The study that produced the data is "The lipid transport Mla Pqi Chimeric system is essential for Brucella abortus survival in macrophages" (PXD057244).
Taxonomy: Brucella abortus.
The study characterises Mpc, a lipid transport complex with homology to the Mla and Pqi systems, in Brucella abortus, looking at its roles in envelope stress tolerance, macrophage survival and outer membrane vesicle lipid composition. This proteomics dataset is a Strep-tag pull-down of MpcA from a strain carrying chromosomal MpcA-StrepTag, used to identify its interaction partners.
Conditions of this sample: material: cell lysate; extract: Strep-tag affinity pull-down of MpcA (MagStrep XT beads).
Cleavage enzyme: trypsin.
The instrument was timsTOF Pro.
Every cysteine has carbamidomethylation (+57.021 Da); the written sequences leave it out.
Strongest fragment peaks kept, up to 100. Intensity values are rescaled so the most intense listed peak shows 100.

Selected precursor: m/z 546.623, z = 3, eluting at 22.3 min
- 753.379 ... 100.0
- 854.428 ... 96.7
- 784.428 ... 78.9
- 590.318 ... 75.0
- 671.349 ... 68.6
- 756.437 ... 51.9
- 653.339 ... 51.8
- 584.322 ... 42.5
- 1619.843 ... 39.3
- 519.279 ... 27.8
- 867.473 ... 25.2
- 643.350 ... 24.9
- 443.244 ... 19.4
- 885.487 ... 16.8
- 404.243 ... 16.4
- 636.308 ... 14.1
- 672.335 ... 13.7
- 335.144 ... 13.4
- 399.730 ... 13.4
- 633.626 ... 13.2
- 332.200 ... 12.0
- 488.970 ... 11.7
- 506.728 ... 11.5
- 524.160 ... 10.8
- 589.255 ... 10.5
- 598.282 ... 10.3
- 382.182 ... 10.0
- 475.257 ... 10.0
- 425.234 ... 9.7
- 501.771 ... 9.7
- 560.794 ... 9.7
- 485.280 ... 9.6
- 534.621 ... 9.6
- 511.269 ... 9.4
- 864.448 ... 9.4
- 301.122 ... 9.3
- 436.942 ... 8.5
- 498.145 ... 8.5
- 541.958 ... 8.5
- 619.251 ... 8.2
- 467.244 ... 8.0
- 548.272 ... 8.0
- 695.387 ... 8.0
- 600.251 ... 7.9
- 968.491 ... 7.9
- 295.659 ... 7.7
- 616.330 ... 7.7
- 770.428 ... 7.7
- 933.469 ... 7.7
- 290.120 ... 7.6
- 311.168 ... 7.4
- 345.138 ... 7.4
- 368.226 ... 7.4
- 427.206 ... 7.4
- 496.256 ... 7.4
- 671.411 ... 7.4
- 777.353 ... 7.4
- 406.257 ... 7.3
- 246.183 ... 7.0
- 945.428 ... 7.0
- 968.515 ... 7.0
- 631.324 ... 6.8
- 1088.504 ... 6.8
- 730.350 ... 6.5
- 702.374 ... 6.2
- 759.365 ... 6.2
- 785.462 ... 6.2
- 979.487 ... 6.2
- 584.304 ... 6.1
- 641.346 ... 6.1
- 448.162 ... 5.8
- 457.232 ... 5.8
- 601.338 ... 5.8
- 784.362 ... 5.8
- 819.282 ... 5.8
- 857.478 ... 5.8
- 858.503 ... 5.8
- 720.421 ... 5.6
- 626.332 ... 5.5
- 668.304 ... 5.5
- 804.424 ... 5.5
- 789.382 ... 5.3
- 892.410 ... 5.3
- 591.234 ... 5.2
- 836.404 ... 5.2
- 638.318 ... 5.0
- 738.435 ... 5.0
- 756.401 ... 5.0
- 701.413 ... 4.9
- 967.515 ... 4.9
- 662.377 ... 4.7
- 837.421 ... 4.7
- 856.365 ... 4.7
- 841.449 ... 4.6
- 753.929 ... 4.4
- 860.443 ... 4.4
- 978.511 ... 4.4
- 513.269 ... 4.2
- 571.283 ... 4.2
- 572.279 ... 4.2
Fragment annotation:
246.18 y_2
295.66 y_6++
404.24 y_4
443.24 b_8++
475.26 y_9-H2O++
496.26 b_4-NH3
513.27 b_4
519.28 y_5
584.32 b_5
590.32 y_6
643.35 a_6
653.34 b_6-H2O
671.35 b_6
753.38 y_7
756.44 a_7
784.43 b_7
836.40 y_8-H2O
854.43 y_8
867.47 b_8-H2O
885.49 b_8
967.52 y_9
Top candidate: QRVEASITYADGTVK, 98%
Modified residues: none; Monoisotopic mass: 1636.8420 Da; Intensity explained: 54%; Measured neutral mass: 1636.847 Da; Order not shown by the fragments: Q1-E4, G12-T13, V14-K15